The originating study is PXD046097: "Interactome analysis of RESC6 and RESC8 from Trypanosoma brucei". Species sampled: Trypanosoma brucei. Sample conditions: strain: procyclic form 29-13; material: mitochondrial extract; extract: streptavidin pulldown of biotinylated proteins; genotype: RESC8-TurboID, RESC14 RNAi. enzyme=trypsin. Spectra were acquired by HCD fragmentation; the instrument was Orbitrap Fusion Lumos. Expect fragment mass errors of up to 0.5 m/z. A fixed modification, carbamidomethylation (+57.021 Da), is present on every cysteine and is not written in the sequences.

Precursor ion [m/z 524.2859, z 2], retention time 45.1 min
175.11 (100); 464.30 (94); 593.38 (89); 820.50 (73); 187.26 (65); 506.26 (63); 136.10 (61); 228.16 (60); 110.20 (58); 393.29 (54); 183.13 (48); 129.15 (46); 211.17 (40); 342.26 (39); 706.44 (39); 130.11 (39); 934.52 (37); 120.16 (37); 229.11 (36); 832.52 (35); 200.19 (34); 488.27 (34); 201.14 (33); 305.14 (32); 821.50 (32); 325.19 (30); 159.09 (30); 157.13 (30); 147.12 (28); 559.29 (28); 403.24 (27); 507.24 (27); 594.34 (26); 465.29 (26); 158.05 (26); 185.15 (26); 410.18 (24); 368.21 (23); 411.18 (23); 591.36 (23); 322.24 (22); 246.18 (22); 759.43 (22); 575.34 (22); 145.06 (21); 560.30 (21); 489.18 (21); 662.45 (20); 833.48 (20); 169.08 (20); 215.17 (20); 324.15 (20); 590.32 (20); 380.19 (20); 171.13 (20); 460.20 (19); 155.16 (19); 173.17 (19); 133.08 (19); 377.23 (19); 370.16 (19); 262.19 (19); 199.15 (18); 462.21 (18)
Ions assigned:
  175.11 y1 +R
  322.24 y2 +F
  393.29 y3 +A
  464.30 y4 +A
  593.38 y5 +E
  706.44 y6 +L
  820.50 y7 +N
  934.52 y8 +N
  228.16 b2 +LN
  342.26 b3 +N
  157.13 y1-H2O
  575.34 y5-H2O
  211.17 b2-NH3
  324.15 b3-H2O
  325.19 b3-NH3
  200.19 a2
  120.16 immonium F
  465.29 y4 M+1
  594.34 y5 M+1
  821.50 y7 M+1
Rank 1: LNNLEAAFR
Probability correct: 99%
Formula: C46H74N14O14
Error: +6.1 ppm
Intensity explained: 42%
Backbone bonds with an ion: 8 of 8
Source protein: Uncharacterized protein (Tb07.28B13.90, Q57WI9)
Position in protein: 445-453